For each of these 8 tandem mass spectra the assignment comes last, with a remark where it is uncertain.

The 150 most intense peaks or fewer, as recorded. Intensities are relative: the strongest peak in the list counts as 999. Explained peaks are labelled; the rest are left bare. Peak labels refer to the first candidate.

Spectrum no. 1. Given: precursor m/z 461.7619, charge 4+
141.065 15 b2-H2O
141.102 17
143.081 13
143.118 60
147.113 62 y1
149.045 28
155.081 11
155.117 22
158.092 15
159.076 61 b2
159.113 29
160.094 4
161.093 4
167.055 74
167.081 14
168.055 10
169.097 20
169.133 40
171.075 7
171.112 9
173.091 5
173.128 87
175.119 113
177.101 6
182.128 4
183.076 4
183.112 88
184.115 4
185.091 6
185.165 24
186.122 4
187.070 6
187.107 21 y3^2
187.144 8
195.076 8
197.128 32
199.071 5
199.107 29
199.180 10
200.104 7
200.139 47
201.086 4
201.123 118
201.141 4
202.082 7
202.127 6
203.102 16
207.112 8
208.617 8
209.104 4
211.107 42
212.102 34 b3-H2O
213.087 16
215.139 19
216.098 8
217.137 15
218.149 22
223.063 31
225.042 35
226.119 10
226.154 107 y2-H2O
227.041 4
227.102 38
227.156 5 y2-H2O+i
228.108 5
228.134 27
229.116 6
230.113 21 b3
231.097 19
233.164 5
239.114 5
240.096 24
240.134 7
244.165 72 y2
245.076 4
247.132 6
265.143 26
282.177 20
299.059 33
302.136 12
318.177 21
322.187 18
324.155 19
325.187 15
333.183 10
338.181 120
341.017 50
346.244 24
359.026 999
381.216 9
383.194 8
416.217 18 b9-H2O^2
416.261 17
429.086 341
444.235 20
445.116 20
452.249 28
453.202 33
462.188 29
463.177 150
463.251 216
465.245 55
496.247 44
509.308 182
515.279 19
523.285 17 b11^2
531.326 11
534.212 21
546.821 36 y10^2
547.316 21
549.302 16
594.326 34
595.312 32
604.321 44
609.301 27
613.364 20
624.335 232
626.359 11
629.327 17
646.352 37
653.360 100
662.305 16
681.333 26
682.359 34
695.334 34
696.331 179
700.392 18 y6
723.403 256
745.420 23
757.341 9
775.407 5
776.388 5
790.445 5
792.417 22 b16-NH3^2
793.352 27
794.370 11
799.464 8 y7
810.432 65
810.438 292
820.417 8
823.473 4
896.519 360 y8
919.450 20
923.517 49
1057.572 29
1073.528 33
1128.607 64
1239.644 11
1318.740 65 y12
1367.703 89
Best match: ASAAPKPEPVPVQK[Methyl]GEPK [doubtful]; alternatively ASAAPKPEPVPVQKGE[Methyl]PK [doubtful]
Same sequence; the site is what is uncertain.

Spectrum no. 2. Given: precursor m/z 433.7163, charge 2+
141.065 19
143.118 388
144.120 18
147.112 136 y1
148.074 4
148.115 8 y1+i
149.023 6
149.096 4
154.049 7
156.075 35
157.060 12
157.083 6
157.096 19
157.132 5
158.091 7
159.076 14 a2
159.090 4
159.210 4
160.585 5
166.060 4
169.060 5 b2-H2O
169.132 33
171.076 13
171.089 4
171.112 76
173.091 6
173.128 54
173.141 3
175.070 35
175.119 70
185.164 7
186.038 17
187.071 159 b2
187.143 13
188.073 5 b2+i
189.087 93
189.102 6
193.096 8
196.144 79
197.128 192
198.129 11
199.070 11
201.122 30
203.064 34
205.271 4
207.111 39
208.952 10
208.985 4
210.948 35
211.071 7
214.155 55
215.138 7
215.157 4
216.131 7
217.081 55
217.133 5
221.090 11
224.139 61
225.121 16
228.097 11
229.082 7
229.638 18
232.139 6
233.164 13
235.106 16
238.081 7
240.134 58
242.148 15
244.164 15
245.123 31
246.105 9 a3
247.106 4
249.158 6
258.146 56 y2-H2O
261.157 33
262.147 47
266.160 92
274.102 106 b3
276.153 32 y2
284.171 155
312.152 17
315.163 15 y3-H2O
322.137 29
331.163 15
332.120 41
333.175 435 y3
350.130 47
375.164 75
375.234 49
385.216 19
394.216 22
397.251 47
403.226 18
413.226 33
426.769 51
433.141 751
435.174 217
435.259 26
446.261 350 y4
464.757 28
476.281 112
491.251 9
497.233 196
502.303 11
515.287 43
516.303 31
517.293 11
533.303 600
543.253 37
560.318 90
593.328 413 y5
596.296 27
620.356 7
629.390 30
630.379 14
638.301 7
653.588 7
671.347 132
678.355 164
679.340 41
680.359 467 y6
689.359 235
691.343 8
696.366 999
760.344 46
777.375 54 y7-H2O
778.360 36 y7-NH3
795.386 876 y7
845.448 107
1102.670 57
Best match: AS[Formyl]SFLGEK [fairly confident]
Backbone bonds with an ion: 7 of 7; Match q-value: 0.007; Source protein: Complement C4-B (C4B, P0C0L5); Position in protein: 1175-1182

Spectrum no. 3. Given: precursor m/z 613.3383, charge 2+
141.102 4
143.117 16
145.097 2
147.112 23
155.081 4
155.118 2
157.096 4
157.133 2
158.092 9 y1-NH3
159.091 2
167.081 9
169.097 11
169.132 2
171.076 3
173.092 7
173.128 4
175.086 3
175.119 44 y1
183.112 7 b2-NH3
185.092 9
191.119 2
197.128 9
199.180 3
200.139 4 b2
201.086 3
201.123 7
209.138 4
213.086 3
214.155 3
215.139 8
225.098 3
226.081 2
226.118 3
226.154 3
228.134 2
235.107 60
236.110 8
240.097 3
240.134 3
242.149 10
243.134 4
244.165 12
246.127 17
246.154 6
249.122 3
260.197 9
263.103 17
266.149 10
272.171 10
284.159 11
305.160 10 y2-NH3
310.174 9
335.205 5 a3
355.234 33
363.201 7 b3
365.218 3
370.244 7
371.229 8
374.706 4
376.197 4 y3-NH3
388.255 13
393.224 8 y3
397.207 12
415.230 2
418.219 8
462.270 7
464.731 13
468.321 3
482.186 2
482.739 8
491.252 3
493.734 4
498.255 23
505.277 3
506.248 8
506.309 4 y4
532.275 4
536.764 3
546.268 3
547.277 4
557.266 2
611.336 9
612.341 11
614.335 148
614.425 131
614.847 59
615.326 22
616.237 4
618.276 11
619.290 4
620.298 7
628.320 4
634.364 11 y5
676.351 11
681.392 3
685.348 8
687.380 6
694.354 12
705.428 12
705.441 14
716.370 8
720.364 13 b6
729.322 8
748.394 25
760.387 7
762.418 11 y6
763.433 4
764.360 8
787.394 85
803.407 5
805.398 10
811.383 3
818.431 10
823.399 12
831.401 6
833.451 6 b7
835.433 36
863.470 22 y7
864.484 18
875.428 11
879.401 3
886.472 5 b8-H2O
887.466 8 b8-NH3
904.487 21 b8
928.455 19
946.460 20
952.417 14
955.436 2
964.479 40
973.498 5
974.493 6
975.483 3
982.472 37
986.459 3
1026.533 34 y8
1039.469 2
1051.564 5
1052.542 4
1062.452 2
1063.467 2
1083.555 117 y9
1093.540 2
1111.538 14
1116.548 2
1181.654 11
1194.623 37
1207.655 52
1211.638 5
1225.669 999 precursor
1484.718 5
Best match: K[Methyl]GYTQQLAFR [tentative]

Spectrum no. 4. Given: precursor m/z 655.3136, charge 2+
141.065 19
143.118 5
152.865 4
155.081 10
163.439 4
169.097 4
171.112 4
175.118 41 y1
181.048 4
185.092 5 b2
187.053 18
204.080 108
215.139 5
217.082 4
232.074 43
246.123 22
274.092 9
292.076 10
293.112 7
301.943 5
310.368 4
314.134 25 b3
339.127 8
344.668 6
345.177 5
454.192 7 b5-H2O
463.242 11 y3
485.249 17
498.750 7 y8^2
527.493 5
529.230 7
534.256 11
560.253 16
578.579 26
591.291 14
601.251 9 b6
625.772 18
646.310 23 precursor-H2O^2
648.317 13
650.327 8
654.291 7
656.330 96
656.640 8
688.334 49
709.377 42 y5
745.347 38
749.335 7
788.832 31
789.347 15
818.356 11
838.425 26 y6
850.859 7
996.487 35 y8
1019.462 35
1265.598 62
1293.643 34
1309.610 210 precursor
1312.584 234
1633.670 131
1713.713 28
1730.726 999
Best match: [Delta:H(2)C(2)]-TGESAEFVC[Carbamidomethyl]KR [doubtful]

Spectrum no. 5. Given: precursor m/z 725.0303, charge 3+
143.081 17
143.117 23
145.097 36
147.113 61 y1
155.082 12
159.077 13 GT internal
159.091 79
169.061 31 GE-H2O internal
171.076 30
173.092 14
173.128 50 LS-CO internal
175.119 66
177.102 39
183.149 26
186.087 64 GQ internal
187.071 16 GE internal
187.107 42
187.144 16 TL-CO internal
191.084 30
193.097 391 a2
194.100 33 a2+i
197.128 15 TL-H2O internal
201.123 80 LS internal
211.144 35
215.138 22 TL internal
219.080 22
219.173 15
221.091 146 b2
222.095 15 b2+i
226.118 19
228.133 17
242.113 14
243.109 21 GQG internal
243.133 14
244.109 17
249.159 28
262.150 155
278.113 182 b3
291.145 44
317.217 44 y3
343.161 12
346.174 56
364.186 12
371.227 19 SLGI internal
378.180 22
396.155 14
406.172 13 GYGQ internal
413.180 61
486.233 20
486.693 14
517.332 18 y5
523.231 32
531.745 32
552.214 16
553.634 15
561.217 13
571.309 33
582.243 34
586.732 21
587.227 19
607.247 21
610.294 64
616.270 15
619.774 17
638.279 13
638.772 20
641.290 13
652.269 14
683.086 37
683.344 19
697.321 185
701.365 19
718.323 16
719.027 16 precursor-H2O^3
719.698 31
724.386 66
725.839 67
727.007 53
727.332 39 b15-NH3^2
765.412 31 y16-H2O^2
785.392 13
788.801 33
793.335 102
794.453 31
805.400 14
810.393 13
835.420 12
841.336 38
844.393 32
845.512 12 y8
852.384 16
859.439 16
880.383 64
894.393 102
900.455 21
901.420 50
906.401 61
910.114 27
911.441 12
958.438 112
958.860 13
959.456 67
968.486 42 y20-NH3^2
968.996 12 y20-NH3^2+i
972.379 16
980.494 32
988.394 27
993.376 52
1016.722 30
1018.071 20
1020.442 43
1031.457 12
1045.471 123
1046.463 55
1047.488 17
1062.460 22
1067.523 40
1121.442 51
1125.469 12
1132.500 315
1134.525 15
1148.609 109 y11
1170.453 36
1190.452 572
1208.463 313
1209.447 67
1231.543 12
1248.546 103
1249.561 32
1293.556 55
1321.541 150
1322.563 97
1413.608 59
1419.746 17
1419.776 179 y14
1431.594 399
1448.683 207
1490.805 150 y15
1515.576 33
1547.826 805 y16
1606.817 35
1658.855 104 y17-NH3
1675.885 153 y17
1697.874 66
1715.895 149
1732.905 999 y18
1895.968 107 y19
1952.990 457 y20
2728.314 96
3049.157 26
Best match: GYGYGQGAGTLSTDK[Methyl]GESLGIK [tentative]; alternatively GYGYGQGAGTLSTDKGE[Methyl]SLGIK [doubtful]; alternatively GYGYGQGAGTLSTD[Methyl]KGESLGIK [doubtful]
Same sequence; the site is what is uncertain.
Source protein: Cysteine and glycine-rich protein 1 (CSRP1, P21291); Position in protein: 70-91

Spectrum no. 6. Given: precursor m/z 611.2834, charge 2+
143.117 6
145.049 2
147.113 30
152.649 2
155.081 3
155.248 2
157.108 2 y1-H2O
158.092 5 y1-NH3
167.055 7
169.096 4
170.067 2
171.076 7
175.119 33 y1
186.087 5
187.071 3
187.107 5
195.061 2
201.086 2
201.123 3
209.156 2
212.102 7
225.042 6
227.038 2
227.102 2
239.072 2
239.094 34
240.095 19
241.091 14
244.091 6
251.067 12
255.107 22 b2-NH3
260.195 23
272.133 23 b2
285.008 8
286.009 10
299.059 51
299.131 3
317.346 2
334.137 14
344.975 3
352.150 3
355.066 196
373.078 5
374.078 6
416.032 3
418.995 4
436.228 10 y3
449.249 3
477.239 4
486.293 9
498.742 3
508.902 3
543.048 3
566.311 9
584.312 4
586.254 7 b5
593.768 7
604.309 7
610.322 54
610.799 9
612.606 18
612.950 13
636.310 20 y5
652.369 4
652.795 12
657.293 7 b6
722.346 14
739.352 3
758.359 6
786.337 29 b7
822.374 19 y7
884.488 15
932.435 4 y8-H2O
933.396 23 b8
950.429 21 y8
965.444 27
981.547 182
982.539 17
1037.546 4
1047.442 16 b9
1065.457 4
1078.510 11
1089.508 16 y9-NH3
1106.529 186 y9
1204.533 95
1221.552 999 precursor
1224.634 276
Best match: DRQGEAEFNR [confident]
Backbone bonds with an ion: 8 of 9; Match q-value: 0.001; Source protein: Alpha-actinin-4 (ACTN4, O43707); Position in protein: 804-813

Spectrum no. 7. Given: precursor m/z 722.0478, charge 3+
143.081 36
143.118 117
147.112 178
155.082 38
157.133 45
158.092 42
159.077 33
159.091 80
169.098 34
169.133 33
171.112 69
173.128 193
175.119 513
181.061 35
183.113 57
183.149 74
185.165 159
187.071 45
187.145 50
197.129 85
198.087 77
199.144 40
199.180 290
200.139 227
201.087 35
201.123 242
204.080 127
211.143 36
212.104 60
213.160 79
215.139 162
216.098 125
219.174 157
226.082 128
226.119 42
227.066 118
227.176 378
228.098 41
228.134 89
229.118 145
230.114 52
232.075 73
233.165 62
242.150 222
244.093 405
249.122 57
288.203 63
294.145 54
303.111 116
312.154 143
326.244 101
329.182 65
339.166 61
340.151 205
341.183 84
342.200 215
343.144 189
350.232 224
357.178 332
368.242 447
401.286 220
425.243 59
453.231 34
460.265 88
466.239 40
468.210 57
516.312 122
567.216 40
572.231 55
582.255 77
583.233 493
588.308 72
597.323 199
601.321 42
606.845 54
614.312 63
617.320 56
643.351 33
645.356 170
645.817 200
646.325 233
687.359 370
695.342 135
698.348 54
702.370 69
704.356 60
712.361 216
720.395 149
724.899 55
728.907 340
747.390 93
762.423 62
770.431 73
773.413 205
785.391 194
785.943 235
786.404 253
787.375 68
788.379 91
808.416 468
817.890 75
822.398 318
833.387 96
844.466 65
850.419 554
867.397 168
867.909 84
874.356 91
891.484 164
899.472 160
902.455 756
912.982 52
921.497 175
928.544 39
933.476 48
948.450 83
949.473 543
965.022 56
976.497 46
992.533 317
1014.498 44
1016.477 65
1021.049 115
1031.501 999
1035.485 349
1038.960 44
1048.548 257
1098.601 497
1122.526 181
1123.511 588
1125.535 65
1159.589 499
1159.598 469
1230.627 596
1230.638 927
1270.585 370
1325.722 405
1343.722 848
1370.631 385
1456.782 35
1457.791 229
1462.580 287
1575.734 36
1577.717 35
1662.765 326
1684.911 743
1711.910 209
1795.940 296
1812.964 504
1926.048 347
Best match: unknown

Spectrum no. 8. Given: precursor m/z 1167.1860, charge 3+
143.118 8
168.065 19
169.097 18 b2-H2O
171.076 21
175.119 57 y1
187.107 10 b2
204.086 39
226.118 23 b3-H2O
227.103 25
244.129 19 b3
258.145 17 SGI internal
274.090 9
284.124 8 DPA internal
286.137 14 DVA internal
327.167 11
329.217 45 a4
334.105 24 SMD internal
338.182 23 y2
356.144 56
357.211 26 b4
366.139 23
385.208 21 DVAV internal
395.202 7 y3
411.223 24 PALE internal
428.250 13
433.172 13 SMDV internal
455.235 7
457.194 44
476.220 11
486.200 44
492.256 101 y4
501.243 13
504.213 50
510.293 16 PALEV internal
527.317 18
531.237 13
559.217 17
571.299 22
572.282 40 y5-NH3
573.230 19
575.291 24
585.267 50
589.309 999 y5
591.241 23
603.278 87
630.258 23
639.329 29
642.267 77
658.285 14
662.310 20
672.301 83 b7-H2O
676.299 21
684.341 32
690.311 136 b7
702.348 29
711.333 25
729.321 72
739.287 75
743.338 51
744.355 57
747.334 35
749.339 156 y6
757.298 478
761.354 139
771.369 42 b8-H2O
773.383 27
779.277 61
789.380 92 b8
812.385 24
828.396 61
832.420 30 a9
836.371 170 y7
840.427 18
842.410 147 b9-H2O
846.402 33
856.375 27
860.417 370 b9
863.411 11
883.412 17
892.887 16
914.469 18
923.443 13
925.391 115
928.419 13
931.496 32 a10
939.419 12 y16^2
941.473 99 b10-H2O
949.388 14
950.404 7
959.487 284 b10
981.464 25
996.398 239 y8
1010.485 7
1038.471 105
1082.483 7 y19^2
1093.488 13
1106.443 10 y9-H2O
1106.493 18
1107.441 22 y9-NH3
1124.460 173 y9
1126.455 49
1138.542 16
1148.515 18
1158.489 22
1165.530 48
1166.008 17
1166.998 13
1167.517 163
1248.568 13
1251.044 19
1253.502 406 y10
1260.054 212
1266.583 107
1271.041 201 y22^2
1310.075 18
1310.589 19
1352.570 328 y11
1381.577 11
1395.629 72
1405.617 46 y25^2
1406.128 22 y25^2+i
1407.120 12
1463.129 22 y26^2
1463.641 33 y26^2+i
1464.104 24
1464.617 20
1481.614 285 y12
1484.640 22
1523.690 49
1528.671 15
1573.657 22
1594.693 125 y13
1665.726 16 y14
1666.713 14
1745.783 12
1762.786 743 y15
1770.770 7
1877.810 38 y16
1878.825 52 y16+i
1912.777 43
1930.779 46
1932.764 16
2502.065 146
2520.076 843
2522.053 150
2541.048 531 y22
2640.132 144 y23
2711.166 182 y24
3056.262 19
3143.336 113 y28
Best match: VSGISMDVAVPEETGQDPALEVEQC[Carbamidomethyl]SC[Carbamidomethyl]PPGYR, carrying a sodium ion in place of a proton (+21.982 Da) at an undetermined site [fairly confident]
Source protein: Basement membrane-specific heparan sulfate proteoglycan core protein (HSPG2, P98160); Position in protein: 1102-1133

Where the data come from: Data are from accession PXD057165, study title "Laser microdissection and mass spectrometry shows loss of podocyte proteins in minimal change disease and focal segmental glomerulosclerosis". The sample analysed here came from Homo sapiens. The digest was prepared with trypsin. Spectra were acquired on Q Exactive.